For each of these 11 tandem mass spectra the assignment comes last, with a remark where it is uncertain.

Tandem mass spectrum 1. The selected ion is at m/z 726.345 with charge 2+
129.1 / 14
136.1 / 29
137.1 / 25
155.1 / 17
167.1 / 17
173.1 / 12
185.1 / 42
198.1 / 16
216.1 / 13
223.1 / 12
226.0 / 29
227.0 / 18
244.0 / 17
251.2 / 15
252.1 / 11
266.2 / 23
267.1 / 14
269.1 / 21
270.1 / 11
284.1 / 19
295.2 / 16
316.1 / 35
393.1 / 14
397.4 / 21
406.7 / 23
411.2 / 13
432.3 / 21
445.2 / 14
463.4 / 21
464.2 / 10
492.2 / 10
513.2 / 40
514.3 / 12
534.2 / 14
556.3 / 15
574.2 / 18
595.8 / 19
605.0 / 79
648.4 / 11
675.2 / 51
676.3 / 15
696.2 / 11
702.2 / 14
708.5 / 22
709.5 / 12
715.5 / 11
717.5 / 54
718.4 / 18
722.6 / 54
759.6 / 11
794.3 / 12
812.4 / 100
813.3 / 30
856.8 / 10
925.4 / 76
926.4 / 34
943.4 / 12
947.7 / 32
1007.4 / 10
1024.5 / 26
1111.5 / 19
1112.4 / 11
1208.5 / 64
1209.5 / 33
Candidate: QDPSVLHTEEMR(+10)
Reliability: 99%
Share of listed intensity explained: 60%
Peak annotations:
167.1: y1-H2O
185.1: y1
216.1: a2
226.0: b2-H2O
244.0: b2
316.1: y2
406.7: y6^2+
411.2: b4-NH3
445.2: y3
463.4: y7^2+
513.2: y8^2+
556.3: y9^2+
574.2: y4
605.0: y10^2+
675.2: y5
676.3: y5 isotope
717.5: prec-H2O^2+
794.3: y6-H2O
812.4: y6
813.3: y6 isotope
925.4: y7
926.4: y7 isotope
1007.4: b9
1024.5: y8
1111.5: y9
1112.4: y9 isotope
1208.5: y10
1209.5: y10 isotope

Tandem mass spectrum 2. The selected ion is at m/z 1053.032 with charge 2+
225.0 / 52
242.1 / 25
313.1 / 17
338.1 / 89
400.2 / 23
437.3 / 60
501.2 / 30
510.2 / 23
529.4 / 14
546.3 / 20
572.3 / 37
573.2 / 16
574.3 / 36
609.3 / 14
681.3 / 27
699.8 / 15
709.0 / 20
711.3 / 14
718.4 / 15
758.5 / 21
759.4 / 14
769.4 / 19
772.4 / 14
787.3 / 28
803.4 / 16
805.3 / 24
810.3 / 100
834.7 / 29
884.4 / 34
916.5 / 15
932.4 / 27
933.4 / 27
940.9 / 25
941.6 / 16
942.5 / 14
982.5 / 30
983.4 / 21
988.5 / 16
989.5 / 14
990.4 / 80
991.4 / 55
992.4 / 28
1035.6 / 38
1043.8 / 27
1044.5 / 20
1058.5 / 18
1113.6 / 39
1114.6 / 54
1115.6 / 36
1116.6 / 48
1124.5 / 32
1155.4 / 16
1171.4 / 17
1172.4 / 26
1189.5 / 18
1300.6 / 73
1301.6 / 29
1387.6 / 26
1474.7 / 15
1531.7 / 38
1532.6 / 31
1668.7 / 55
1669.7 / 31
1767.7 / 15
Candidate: SHLVHGSSPGVMGTSVATSASK(+8)
Reliability: 99%
Share of listed intensity explained: 50%; Organism: Homo sapiens
Peak annotations:
225.0: b2
242.1: y2
313.1: y3
338.1: b3
400.2: y4
437.3: b4
501.2: y5
546.3: a5
572.3: y6
573.2: y6 isotope
574.3: b5
718.4: b7
758.5: y8 or b16-H2O^2+
787.3: b8-H2O
805.3: b8
884.4: b9-H2O or y19^2+
916.5: y10
940.9: y20^2+
1043.8: prec-H2O^2+
1058.5: b11
1171.4: b12-H2O
1189.5: b12
1300.6: y14
1301.6: y14 isotope
1387.6: y15
1474.7: y16
1531.7: y17
1532.6: y17 isotope
1668.7: y18
1669.7: y18 isotope
1767.7: y19

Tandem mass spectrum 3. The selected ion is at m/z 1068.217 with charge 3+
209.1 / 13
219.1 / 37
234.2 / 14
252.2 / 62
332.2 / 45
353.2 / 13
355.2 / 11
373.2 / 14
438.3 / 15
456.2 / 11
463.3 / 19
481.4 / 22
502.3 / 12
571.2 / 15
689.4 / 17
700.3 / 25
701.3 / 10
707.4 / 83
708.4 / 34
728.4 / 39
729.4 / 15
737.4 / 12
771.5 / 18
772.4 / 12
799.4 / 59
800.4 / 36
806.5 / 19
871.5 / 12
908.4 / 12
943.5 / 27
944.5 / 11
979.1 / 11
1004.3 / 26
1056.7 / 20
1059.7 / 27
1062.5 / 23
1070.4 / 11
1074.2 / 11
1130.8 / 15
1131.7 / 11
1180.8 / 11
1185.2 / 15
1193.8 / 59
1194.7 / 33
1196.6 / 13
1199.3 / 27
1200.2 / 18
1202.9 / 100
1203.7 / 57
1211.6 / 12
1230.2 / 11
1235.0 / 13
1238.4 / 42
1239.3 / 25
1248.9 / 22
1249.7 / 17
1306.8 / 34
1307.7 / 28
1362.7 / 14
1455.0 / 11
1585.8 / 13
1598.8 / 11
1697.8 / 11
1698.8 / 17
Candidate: AFLMQHAPANDYLVTSHIHLHVPEGATPK(+8)
Reliability: 99%
Share of listed intensity explained: 66%; Organism: Homo sapiens
Peak annotations:
219.1: b2
234.2: y2-H2O
252.2: y2
332.2: b3
353.2: y3
463.3: b4
481.4: y5
689.4: y7-H2O
707.4: y7
708.4: y7 isotope
728.4: b6
729.4: b6 isotope
799.4: b7
800.4: b7 isotope
806.5: y8
871.5: b16-H2O^2+ or y24^3+
908.4: b24^3+ or y25-H2O^3+
943.5: y9
944.5: y9 isotope
1004.3: y18^2+
1056.7: y10
1062.5: prec-H2O^3+
1074.2: b19^2+
1130.8: b20^2+
1193.8: y11
1194.7: y11 isotope
1196.6: b11
1199.3: b21^2+
1202.9: y22^2+
1238.4: y23^2+
1248.9: b22^2+
1306.8: y12 or y24^2+

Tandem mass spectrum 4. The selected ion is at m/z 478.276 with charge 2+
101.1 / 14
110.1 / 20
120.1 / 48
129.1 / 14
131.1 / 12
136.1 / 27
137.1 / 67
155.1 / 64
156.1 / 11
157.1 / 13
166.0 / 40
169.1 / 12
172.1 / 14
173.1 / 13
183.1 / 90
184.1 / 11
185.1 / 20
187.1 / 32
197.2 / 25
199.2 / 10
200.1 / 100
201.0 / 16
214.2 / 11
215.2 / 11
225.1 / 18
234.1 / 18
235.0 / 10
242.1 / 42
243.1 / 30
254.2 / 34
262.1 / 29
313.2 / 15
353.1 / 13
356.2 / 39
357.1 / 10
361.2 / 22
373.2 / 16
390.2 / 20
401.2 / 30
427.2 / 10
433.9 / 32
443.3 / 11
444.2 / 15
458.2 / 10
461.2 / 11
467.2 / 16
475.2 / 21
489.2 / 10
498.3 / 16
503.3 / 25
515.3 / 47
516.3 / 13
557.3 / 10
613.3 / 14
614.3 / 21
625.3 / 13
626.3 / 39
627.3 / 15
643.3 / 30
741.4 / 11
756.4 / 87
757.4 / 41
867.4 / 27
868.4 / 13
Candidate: AQLQNFVK(+8)
Reliability: 99%
Share of listed intensity explained: 45%; Organism: Homo sapiens
Peak annotations:
120.1: imm. F
137.1: y1-H2O
155.1: y1
172.1: a2
183.1: b2-NH3
200.1: b2
254.2: y2
313.2: b3
401.2: y3
515.3: y4
516.3: y4 isotope
643.3: y5
756.4: y6
757.4: y6 isotope
867.4: y7-NH3
868.4: y7-NH3 isotope

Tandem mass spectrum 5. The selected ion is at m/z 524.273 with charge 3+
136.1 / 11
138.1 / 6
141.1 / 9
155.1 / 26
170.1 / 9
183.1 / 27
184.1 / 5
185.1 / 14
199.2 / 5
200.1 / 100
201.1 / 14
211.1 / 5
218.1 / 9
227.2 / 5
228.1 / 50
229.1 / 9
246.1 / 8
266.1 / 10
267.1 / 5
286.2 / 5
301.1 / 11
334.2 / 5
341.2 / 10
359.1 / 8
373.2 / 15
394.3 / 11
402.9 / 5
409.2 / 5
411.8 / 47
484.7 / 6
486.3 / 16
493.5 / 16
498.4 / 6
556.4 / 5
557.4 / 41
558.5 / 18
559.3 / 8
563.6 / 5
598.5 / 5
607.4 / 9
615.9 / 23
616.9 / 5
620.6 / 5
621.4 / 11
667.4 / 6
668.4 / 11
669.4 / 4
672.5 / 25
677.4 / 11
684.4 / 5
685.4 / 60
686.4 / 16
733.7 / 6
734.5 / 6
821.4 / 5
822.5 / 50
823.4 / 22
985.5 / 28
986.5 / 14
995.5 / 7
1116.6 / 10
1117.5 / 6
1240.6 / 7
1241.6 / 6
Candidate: NLLNMYHQALSTR(+10)
Reliability: 99%
Share of listed intensity explained: 68%; Organism: Homo sapiens
Peak annotations:
136.1: imm. Y
185.1: y1
200.1: a2
211.1: b2-NH3
228.1: b2
286.2: y2
334.2: y6-H2O^2+
341.2: b3
373.2: y3
402.9: y7-H2O^2+
411.8: y7^2+
486.3: y4
493.5: y8^2+
557.4: y5
558.5: y5 isotope
615.9: y10^2+
667.4: y6-H2O
668.4: y6-NH3
669.4: y6-NH3 isotope
672.5: y11^2+
685.4: y6
686.4: y6 isotope
822.5: y7
823.4: y7 isotope
985.5: y8
986.5: y8 isotope
1116.6: y9
1117.5: y9 isotope

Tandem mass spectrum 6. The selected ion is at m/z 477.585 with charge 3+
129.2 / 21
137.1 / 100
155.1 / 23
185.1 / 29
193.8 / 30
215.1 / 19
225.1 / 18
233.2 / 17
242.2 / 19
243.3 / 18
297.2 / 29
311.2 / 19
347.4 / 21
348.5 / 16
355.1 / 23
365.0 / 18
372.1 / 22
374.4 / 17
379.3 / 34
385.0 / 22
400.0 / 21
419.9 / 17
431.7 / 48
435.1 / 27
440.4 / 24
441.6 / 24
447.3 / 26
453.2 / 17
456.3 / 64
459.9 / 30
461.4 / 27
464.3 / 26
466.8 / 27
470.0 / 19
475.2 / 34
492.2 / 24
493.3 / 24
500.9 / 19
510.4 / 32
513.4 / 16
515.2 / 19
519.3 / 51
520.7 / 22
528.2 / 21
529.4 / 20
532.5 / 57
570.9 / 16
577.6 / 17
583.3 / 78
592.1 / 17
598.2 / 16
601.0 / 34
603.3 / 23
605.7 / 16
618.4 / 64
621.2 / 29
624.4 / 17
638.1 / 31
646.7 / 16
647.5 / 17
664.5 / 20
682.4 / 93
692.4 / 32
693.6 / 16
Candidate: K(+8)LEGGQQVGM(ox)HSK(+8)
Reliability: 99%
Share of listed intensity explained: 27%; Organism: Homo sapiens
Peak annotations:
137.1: y1-H2O
155.1: y1
225.1: y2-NH3
233.2: b2-NH3
242.2: y2
311.2: b6^2+
379.3: y3 or b3
453.2: b9^2+
470.0: y8^2+
493.3: b5
583.3: y5
603.3: b6-H2O
682.4: y6

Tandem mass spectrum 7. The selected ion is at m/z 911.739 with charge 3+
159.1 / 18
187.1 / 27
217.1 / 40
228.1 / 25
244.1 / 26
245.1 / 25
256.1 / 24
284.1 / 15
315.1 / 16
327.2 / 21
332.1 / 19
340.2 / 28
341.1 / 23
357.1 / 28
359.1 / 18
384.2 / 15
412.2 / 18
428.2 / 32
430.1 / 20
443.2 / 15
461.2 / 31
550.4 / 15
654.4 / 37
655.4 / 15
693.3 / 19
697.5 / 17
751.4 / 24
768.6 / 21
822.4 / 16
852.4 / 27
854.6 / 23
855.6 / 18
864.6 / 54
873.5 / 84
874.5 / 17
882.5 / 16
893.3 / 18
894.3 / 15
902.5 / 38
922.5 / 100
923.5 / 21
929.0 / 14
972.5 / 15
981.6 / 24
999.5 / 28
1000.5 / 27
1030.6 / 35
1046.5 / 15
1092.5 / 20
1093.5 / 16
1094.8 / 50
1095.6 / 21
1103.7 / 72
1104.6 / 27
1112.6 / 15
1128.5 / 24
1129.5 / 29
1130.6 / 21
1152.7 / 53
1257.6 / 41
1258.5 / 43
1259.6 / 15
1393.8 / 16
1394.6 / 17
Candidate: GEGDAPFSEPGTTSTQR(+10)PSS(ph)PETATK(+8)
Reliability: 75%
Not ruled out: GEGDAPFSEPGTTSTQR(+10)PS(ph)SPETATK(+8) (10%); GEGDAPFSEPGTTS(ph)TQR(+10)PSSPETATK(+8) (5%)
The peaks do not settle the modification site.
Organism: Homo sapiens
Peak annotations (best match):
159.1: a2
187.1: b2
244.1: b3
256.1: y2
327.2: y3
359.1: b4
412.2: b5-H2O
428.2: y4
430.1: b5
654.4: y6
655.4: y6 isotope
864.6: b17^2+
873.5: y17-H3PO4^2+ or y16^2+
922.5: y17^2+
981.6: y19-H3PO4^2+
1030.6: y19^2+
1103.7: y21-H3PO4^2+ or y20^2+
1152.7: y21^2+

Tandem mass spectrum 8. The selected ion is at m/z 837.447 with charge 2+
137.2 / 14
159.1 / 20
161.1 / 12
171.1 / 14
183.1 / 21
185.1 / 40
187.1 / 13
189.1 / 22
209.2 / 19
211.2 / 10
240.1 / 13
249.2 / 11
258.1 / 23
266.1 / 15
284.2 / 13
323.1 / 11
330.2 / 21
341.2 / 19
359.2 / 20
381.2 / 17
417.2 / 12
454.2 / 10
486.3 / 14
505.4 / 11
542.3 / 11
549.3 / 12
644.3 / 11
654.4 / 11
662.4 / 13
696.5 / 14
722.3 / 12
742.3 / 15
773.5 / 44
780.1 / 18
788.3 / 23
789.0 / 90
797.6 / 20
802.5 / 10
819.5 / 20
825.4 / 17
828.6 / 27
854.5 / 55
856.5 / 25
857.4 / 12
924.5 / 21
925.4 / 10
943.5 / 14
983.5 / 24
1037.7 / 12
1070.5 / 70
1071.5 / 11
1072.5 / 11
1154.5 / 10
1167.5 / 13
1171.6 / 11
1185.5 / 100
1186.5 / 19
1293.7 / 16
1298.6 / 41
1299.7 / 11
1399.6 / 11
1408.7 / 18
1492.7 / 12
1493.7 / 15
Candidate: VR(+10)DQQLVYSAGVYR(+10)
Reliability: 99%
Share of listed intensity explained: 21%; Organism: Homo sapiens
Peak annotations:
185.1: y1
249.2: b2-NH3
266.1: b2
330.2: y2-H2O
381.2: b3
486.3: y4-H2O
644.3: y6-H2O
662.4: y6
722.3: a6
825.4: y7
828.6: prec-H2O^2+
924.5: y8
925.4: y8 isotope
1037.7: y9
1293.7: y11
1408.7: y12

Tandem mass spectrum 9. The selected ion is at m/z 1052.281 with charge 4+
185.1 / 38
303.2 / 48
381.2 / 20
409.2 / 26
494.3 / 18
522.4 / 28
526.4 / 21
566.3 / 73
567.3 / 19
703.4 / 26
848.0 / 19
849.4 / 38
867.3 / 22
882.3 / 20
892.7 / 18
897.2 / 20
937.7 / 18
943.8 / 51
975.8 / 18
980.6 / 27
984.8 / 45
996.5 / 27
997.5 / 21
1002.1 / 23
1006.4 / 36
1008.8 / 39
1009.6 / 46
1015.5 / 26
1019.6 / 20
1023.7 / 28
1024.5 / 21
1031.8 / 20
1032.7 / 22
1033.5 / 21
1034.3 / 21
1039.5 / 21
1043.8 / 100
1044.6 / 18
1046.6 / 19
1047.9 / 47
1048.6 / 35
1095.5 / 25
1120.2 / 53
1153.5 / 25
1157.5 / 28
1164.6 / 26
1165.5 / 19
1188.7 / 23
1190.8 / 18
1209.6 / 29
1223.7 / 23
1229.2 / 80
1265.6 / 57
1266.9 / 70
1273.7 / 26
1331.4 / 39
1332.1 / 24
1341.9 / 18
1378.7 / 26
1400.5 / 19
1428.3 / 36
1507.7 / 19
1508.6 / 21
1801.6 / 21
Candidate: LASHLNNVFVQQGHDQSSTLAQHSVELTLPNHHPFHR(+10)
Reliability: 99%
Share of listed intensity explained: 54%; Organism: Homo sapiens
Peak annotations:
185.1: y1 or b2
409.2: b4
494.3: a5
522.4: b5
526.4: y8^2+
566.3: y4
567.3: y4 isotope
703.4: y5
849.4: b8
943.8: b26^3+
996.5: b9
997.5: b9 isotope
1015.5: y17^2+
1032.7: b19^2+
1047.9: prec-H2O^4+
1095.5: b10
1120.2: y29^3+
1164.6: y9
1165.5: y9 isotope
1188.7: b22^2+
1209.6: y21^2+
1223.7: b11
1229.2: y32^3+
1265.6: y10
1266.9: y33^3+
1273.7: y22^2+
1331.4: y23^2+
1378.7: y11
1428.3: y25^2+
1507.7: y12
1508.6: y12 isotope

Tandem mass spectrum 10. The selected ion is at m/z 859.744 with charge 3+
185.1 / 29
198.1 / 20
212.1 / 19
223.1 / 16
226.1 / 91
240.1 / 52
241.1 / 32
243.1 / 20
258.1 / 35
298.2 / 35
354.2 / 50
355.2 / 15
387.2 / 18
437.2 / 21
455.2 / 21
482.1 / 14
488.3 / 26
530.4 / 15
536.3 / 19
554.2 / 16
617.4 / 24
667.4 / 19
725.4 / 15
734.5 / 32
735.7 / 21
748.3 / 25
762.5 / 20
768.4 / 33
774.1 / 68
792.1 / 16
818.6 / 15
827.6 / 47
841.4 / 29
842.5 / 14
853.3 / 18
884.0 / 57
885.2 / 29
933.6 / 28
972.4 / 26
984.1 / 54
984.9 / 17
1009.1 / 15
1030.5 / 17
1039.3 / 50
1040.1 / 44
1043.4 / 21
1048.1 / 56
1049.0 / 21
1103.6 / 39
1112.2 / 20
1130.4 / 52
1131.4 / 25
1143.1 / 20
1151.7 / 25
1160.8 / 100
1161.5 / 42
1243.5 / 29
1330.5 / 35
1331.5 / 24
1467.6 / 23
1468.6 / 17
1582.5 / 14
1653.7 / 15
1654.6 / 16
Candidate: EQPQQTVIADHSLSASHMETTMK(+8)
Reliability: 99%
Share of listed intensity explained: 56%; Organism: Homo sapiens
Peak annotations:
240.1: b2-H2O
258.1: b2
387.2: y3
455.2: a4
488.3: y4
617.4: y5
734.5: y13^2+
748.3: y6
768.4: b14^2+
774.1: y21^3+
792.1: y14^2+
818.6: y15-H2O^2+
827.6: y15^2+
884.0: y16^2+
933.6: y17^2+
972.4: y8
984.1: y18^2+
1043.4: y9
1048.1: y19^2+
1112.2: y20^2+
1130.4: y10
1131.4: y10 isotope
1151.7: y21-H2O^2+
1160.8: y21^2+
1243.5: y11
1330.5: y12
1331.5: y12 isotope
1467.6: y13
1468.6: y13 isotope
1582.5: y14
1653.7: y15
1654.6: y15 isotope

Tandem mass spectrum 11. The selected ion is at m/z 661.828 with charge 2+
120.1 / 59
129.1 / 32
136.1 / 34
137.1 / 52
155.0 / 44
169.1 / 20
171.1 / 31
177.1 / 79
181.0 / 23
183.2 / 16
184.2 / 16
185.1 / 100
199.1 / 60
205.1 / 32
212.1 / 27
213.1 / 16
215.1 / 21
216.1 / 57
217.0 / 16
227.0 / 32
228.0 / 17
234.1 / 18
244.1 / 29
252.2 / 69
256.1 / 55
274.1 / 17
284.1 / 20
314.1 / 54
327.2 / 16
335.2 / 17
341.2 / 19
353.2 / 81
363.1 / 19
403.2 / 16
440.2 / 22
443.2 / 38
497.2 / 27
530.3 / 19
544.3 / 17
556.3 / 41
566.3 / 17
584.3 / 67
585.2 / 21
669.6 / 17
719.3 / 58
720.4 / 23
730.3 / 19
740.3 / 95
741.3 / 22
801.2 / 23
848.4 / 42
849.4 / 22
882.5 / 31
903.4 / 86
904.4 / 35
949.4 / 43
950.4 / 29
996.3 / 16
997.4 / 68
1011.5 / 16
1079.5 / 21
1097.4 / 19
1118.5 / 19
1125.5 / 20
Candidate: GFSQYGVSGSPTK(+8)
Reliability: 99%
Share of listed intensity explained: 41%; Organism: Homo sapiens
Peak annotations:
120.1: imm. F
136.1: imm. Y
137.1: y1-H2O
155.0: y1
177.1: a2
205.1: b2
256.1: y2
274.1: b3-H2O
335.2: y3-H2O
353.2: y3
403.2: b4-NH3
440.2: y4
497.2: y5
566.3: b5-NH3 or y6-H2O
584.3: y6
585.2: y6 isotope
740.3: y8
741.3: y8 isotope
903.4: y9
904.4: y9 isotope
1118.5: y11

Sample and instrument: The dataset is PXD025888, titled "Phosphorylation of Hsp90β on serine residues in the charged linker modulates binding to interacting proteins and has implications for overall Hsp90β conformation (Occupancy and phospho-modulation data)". Species sampled: Homo sapiens. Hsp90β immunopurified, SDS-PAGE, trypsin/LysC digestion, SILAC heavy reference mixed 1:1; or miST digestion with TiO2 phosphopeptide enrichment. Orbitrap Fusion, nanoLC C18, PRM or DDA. The instrument in this experiment was Orbitrap Fusion. Expect fragment mass errors of up to 0.5 m/z.